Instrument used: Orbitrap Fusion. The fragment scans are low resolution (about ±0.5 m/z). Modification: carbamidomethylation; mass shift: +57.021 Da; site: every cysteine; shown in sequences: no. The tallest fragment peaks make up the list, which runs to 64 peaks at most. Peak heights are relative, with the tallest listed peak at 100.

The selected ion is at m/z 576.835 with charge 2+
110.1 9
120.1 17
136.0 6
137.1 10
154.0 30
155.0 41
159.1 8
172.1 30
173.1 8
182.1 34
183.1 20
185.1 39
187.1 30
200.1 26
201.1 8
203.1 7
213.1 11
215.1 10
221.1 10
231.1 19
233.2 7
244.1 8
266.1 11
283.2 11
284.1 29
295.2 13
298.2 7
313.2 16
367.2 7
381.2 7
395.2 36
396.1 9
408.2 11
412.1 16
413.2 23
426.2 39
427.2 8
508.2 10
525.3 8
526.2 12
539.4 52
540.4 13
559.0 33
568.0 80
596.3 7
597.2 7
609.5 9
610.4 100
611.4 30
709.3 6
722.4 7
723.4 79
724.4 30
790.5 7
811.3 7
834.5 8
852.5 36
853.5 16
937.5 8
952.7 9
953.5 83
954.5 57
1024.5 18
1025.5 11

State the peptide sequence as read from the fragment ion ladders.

Given a precursor m/z of 576.835 and a charge of 2+, the neutral mass equals 1151.655 Da.

The y series is read from the C-terminus and starts from water plus a proton (19.018):
y(n) 185.1: +166.1 = a stretch of undetermined residues
y(n) 313.2: +128.1 = K/Q
y(n) 426.2: +113.0 = L/I
y(n) 539.4: +113.2 = L/I
y(n) 610.4: +71.0 = A
y(n) 723.4: +113.0 = L/I
y(n) 852.5: +129.1 = E
y(n) 953.5: +101.0 = T
y(n) 1024.5: +71.0 = A
What is left from the last y ion to MH+: 128.2 = K/Q

Together the steps give (K/Q)ATELALL(K/Q)<166.1>, with each open stretch written as its mass. Any L could be I.

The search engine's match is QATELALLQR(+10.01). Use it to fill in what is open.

166.1 = R(+10.01) (calculated 166.109)
The whole peptide comes to 1151.654 Da, against 1151.655 measured.

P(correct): 0.99
Matched peaks: [(172.1, "a2"), (182.1, "b2-H2O"), (185.1, "y1"), (200.1, "b2"), (283.2, "b3-H2O"), (284.1, "b3-NH3"), (295.2, "y2-H2O"), (313.2, "y2"), (408.2, "y3-H2O"), (412.1, "b4-H2O"), (413.2, "b4-NH3"), (426.2, "y3"), (427.2, "y3 isotope"), (525.3, "b5-H2O"), (526.2, "b5-NH3"), (539.4, "y4"), (540.4, "y4 isotope"), (568.0, "precursor-H2O²⁺"), (596.3, "b6-H2O"), (597.2, "b6-NH3"), (610.4, "y5"), (611.4, "y5 isotope"), (709.3, "b7-H2O"), (723.4, "y6"), (724.4, "y6 isotope"), (834.5, "y7-H2O"), (852.5, "y7"), (853.5, "y7 isotope"), (953.5, "y8"), (954.5, "y8 isotope"), (1024.5, "y9"), (1025.5, "y9 isotope")]